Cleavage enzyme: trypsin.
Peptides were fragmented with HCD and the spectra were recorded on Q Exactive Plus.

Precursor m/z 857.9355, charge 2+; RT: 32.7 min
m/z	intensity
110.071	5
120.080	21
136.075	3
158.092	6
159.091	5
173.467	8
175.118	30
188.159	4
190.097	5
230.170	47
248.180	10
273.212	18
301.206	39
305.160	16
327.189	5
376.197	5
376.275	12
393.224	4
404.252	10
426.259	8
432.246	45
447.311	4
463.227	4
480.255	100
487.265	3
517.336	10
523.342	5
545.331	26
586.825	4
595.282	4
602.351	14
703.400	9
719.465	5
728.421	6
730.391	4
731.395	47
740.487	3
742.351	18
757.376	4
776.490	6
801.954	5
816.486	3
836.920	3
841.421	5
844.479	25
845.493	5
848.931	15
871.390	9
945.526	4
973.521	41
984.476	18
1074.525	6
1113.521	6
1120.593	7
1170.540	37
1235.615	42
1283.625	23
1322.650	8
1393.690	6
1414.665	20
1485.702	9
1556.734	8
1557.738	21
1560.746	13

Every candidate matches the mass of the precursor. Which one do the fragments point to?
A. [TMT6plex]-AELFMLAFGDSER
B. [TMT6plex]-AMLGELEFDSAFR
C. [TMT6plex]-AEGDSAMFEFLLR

B.

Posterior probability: 0.99
Peaks accounted for: 120.080 [imm. F] | 158.092 [y1-NH3] | 175.118 [y1] | 230.170 [tag ion] | 273.212 [a1] | 301.206 [b1] | 305.160 [y2-NH3] | 376.197 [y3-NH3] | 393.224 [y3] | 404.252 [a2] | 432.246 [b2] | 463.227 [y4-NH3] | 480.255 [y4] | 517.336 [a3] | 545.331 [b3] | 595.282 [y5] | 602.351 [b4] | 703.400 [a5] | 731.395 [b5] | 742.351 [y6] | 816.486 [a6] | 844.479 [b6] | 848.931 [prec-H2O++] | 871.390 [y7] | 945.526 [a7] | 973.521 [b7] | 984.476 [y8] | 1113.521 [y9] | 1120.593 [b8] | 1170.540 [y10] | 1235.615 [b9] | 1283.625 [y11] | 1322.650 [b10] | 1393.690 [b11] | 1414.665 [y12]